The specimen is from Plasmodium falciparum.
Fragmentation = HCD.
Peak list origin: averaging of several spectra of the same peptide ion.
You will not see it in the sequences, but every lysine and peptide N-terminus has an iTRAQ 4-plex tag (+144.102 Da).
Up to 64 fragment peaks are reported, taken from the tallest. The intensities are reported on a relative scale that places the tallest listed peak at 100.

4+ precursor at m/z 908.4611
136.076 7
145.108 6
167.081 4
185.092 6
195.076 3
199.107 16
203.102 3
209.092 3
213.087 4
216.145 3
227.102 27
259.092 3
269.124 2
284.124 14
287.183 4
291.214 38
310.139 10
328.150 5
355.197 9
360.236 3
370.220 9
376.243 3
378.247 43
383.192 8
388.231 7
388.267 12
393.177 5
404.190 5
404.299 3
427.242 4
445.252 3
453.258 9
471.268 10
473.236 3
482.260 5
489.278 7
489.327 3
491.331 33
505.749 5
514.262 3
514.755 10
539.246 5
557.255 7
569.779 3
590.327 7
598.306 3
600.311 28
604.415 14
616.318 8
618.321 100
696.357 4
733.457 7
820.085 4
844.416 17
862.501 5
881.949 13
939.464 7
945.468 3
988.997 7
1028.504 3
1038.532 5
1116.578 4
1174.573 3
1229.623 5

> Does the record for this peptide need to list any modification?
The answer is no.

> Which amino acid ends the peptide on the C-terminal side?
Residue: lysine (K).

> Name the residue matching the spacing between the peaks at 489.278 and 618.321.
Taking the difference yields 129.043, in agreement with glutamate (E), residue mass 129.043.

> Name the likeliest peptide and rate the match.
{"AATTEPETTQPEGVVVNGREEEQTAEEILSK": "very high"}

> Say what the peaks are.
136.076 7 ?
145.108 6 whole tag
167.081 4 ?
185.092 6 internal TT-18
195.076 3 ?
199.107 16 internal EP-28
203.102 3 internal TT
209.092 3 internal EP-18
213.087 4 ?
216.145 3 b1
227.102 27 internal EP
259.092 3 internal EE
269.124 2 ?
284.124 14 internal PEG
287.183 4 b2
291.214 38 y1
310.139 10 internal TEP-18
328.150 5 internal TEP
355.197 9 ?
360.236 3 a3
370.220 9 b3-18
376.243 3 ?
378.247 43 y2
383.192 8 internal PEGV
388.231 7 b3
388.267 12 ?
393.177 5 ?
404.190 5 ?
404.299 3 ?
427.242 4 internal VNGR
445.252 3 ?
453.258 9 ?
471.268 10 b4-18
473.236 3 ?
482.260 5 internal PEGVV
489.278 7 b4
489.327 3 ?
491.331 33 y3
505.749 5 ?
514.262 3 ?
514.755 10 ?
539.246 5 ?
557.255 7 internal PETTQ
569.779 3 ?
590.327 7 a5
598.306 3 ?
600.311 28 b5-18
604.415 14 y4
616.318 8 ?
618.321 100 b5
696.357 4 ?
733.457 7 y5
820.085 4 ?
844.416 17 b7
862.501 5 y6
881.949 13 y14^2
939.464 7 ?
945.468 3 b8
988.997 7 ?
1028.504 3 b9-18
1038.532 5 ?
1116.578 4 ?
1174.573 3 b10
1229.623 5 ?

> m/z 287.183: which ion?
The identity of the m/z 287.183 peak is b2: the first 2 residues (AA), charge 1+.